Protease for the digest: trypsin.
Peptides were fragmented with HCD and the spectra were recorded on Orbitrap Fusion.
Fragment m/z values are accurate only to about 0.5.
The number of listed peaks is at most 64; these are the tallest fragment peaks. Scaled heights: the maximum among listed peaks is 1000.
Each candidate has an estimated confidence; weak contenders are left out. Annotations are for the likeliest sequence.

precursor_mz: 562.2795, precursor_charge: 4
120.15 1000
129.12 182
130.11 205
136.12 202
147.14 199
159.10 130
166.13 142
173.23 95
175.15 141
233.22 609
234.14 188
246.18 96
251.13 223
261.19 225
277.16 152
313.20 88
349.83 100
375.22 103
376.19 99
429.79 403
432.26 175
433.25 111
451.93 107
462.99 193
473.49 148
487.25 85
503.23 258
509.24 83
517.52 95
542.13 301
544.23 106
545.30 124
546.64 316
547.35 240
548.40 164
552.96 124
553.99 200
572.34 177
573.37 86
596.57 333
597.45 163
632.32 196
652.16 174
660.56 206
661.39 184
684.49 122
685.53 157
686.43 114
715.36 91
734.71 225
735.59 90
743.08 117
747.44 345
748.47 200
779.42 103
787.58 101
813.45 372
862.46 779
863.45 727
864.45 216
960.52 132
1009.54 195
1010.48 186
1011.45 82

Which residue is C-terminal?
Residue: lysine (K).

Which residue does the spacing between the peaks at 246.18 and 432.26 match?
Peak-to-peak difference 186.08; matches tryptophan (W), residue mass 186.08.

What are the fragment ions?
y1 +K: 147.14
y2 +V: 246.18
y3 +W: 432.26
y4 +L: 545.30
y6 +LE: 787.58
y7++ +H: 462.99
y10++ +APV: 596.57
y12++ +FE: 734.71
b3 +KDM: 375.22
b4 +Q: 503.23
b5 +E: 632.32
b6 +M(ox): 779.42
y1-H2O: 129.12
y1-NH3: 130.11
Imm-F: 120.15
Imm-W: 159.10

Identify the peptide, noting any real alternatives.
KDMQEM(ox)FEAPVHLELWVK
Certainty: fairly confident
Alternative assignments: none close

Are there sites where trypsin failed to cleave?
missed=1; after K1.